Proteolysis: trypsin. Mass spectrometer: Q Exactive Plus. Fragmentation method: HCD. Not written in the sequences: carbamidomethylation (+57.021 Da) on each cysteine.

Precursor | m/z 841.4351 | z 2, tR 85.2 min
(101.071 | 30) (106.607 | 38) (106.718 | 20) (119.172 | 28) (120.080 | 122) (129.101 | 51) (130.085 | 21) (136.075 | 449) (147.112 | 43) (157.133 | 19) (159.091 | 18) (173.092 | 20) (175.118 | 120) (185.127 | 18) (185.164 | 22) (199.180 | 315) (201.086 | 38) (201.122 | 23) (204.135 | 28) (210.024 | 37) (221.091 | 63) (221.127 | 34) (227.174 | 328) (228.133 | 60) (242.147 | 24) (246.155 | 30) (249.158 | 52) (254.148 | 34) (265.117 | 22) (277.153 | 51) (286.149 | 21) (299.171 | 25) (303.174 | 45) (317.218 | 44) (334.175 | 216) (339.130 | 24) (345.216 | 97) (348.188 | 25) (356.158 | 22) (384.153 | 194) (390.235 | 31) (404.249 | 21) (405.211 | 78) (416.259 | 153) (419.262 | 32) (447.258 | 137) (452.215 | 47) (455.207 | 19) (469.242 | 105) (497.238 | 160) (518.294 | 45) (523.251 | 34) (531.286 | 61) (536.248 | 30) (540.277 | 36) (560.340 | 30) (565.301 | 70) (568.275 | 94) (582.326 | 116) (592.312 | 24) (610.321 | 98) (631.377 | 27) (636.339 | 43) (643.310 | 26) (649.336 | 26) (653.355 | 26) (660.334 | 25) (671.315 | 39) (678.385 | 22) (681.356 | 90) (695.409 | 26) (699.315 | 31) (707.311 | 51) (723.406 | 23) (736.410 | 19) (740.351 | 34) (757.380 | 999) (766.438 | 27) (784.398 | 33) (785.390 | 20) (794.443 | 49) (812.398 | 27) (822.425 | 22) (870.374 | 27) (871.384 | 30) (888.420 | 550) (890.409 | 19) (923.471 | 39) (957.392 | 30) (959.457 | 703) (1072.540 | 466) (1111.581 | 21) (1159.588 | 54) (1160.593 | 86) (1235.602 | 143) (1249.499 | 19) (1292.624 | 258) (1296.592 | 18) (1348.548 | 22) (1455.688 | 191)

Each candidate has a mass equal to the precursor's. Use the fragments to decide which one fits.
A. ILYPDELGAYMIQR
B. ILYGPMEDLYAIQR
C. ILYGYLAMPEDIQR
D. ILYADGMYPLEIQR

Best fit: C
Count the b and y ions that match: 7 for A, 9 for B, 18 for C and 7 for D.

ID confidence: very strong
Fragment ions: {"y1": 175.118, "y2": 303.174, "y3": 416.259, "y4": 531.286, "y5": 660.334, "y6": 757.380, "y7": 888.420, "y8": 959.457, "y9": 1072.540, "y10": 1235.602, "y11": 1292.624, "y12": 1455.688, "b2": 227.174, "b3": 390.235, "b4": 447.258, "b5": 610.321, "b6": 723.406, "b7": 794.443, "y2-NH3": 286.149, "y6-NH3": 740.351, "b5-H2O": 592.312, "a2": 199.180, "a4": 419.262, "a5": 582.326, "a6": 695.409, "internal LA-CO": 157.133, "internal LA": 185.127, "internal YG": 221.091, "internal IQ": 242.147, "internal LY-CO": 249.158, "internal LY": 277.153, "internal LYG": 334.175, "internal YLA": 348.188, "internal YGY": 384.153, "internal GYLA": 405.211, "internal LYGY": 497.238, "imm(Q)": 101.071, "imm(Y)": 136.075}